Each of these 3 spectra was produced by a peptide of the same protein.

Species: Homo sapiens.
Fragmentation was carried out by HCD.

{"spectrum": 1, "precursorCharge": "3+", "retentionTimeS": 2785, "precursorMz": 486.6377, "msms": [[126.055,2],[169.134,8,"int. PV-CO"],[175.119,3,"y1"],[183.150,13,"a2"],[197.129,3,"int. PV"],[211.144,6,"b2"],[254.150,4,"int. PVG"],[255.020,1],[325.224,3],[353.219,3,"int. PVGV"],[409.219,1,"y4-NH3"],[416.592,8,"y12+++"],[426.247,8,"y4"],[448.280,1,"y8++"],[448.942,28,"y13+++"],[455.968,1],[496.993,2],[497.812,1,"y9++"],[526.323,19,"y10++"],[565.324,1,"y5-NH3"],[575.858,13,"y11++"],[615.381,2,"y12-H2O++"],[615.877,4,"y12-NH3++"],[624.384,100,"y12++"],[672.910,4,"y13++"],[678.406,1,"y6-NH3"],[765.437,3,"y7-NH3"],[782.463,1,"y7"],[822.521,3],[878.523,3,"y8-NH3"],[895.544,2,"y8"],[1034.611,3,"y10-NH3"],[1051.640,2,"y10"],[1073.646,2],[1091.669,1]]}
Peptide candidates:
1) LPPVGVLSLRPPGR: 99%

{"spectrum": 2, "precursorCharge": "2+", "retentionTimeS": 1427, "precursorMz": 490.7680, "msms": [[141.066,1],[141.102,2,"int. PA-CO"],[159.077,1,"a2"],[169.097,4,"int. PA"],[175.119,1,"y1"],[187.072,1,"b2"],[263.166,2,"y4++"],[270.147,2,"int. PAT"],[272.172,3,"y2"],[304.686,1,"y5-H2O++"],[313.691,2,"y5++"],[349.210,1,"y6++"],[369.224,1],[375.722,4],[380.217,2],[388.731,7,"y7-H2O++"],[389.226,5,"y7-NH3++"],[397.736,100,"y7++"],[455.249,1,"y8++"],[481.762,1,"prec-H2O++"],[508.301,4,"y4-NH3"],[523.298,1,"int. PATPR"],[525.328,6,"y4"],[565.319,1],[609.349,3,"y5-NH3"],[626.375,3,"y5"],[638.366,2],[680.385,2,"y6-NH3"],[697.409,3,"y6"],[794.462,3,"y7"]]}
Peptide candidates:
1) ADPATPRPR: 99%

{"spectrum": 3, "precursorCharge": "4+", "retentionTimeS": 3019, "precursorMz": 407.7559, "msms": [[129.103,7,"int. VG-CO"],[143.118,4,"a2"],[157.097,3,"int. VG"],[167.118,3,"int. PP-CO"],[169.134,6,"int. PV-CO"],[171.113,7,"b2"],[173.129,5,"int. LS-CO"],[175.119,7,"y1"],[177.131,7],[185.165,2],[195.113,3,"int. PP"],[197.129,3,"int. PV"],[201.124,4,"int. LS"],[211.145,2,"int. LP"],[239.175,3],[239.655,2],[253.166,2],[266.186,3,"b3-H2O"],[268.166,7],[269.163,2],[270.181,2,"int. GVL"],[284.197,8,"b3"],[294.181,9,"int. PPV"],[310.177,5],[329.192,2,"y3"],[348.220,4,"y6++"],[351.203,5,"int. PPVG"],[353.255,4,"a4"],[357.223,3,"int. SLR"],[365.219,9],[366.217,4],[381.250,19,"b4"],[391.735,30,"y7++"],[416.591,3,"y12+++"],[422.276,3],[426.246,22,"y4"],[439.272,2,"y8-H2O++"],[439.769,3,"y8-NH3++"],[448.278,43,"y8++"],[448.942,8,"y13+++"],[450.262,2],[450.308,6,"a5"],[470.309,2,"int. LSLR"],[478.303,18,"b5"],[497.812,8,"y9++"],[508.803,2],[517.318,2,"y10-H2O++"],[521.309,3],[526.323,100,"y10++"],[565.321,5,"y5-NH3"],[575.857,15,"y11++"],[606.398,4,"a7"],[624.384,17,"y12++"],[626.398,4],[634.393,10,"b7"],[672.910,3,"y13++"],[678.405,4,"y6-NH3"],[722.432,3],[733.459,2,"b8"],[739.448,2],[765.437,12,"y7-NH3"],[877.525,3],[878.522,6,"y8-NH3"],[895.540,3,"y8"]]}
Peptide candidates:
1) VALPPVGVLSLRPPGR: 99%

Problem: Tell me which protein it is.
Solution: Tuberoinfundibular peptide of 39 residues (PTH2, Q96A98).

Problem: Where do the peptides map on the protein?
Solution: VALPPVGVLSLRPPGR (34-49), LPPVGVLSLRPPGR (36-49), ADPATPRPR (52-60).

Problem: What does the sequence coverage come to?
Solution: 25 of 100 amino acid residues (25%).